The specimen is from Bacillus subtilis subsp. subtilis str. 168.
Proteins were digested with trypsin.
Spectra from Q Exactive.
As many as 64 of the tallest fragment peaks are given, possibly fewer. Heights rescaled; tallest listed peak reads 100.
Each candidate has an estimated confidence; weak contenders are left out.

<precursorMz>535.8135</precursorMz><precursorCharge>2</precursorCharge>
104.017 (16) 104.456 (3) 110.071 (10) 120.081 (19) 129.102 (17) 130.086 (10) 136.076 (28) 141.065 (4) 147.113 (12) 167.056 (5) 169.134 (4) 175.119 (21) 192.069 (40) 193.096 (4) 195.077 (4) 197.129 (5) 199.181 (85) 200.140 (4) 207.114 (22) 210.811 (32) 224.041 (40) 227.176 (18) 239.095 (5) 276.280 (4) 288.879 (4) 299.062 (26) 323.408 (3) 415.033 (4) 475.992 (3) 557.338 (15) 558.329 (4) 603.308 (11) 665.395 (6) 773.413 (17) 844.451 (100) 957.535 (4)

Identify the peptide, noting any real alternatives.
IIAGLGELER, 99%

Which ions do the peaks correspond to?
844.451 [y8]; 199.181 [a2]; 175.119 [y1]; 227.176 [b2]; 773.413 [y7]; 603.308 [y5]; 957.535 [y9]

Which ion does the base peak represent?
The signal at m/z 844.451 is annotated y8: the last 8 residues (AGLGELER), charge 1+.

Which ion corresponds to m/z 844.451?
Ion y8 is the peak at m/z 844.451: the last 8 residues (AGLGELER), charge 1+.

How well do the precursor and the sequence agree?
Calculation gives m/z 535.8139, hence an error of -0.7 ppm.

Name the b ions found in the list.
b2.